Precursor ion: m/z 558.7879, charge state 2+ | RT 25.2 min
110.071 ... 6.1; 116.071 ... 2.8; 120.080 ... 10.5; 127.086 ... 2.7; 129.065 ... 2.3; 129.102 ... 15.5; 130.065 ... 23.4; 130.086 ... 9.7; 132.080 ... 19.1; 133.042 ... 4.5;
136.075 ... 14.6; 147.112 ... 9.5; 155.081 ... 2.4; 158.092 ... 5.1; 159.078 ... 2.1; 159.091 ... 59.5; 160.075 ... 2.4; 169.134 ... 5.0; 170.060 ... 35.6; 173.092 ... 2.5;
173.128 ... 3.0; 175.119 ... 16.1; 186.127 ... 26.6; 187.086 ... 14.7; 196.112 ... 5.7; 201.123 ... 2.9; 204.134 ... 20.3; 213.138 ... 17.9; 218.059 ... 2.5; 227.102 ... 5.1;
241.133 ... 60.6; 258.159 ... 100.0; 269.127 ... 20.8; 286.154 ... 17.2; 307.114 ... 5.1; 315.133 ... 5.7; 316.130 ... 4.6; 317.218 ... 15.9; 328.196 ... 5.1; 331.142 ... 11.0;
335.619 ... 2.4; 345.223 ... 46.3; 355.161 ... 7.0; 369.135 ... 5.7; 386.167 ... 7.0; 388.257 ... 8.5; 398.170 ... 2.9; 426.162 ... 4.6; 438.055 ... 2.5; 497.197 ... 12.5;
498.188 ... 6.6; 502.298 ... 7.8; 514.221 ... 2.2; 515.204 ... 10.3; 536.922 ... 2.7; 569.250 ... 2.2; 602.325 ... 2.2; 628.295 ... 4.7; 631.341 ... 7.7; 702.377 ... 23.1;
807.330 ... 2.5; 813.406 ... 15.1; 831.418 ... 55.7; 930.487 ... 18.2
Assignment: WVEAENALGK - 99%
Modifications: none
Formula: C50H77N13O16
Calculated monoisotopic mass: 1115.5611 Da
Precursor mass error: +0.1 ppm
Intensity explained: 46%
Bond coverage: 9 of 9
Taxon: Homo sapiens
Observed mass: 1115.561 Da
Order not fixed by the main ion series: none
Peak identities: 129.10 y1-18, 130.09 y1-17, 147.11 y1, 159.09 W immonium, 204.13 y2, 258.16 a2, 286.15 b2, 317.22 y3, 386.17 int(AENA), 388.26 y4, 502.30 y5, 631.34 y6, 702.38 y7, 813.41 y8-18, 831.42 y8, 930.49 y9

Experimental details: Sample from Homo sapiens. Recorded for this sample: material: urine; clinical group: healthy; extract: protein fraction (ultrafiltration retentate, digested); fraction: fraction 3-5; method: LC-MS/MS, Q Exactive. Ion dissociation was performed by HCD.